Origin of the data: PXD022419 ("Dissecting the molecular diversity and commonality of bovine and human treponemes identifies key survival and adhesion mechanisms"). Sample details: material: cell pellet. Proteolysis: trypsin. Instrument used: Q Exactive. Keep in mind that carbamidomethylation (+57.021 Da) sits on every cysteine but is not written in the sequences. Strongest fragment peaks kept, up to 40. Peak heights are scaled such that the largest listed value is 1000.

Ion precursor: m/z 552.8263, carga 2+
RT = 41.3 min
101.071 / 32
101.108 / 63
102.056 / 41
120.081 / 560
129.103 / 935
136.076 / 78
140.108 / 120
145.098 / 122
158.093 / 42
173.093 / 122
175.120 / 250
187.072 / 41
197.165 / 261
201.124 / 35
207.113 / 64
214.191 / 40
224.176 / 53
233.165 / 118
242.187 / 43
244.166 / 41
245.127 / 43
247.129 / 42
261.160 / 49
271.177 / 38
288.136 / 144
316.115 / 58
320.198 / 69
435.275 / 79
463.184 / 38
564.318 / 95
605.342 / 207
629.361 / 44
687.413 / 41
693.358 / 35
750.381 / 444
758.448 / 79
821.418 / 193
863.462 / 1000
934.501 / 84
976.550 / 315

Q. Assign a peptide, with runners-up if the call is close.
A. {"KIIGEEFIR": 0.99}

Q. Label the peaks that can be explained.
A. 175.120: y1 +R | 435.275: y3 +FI | 564.318: y4 +E | 693.358: y5 +E | 750.381: y6 +G | 863.462: y7 +I | 976.550: y8 +I | 242.187: b2 +KI | 158.093: y1-NH3 | 271.177: y2-NH3 | 224.176: b2-H2O | 101.108: a1 | 214.191: a2 | 187.072: int GE | 233.165: int FI-CO | 261.160: int FI | 316.115: int GEE | 463.184: int GEEF | 102.056: Imm-E | 120.081: Imm-F

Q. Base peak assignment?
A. The peak at m/z 863.462 is assigned to y7, which represents the last 7 residues (IGEEFIR), charge 1+.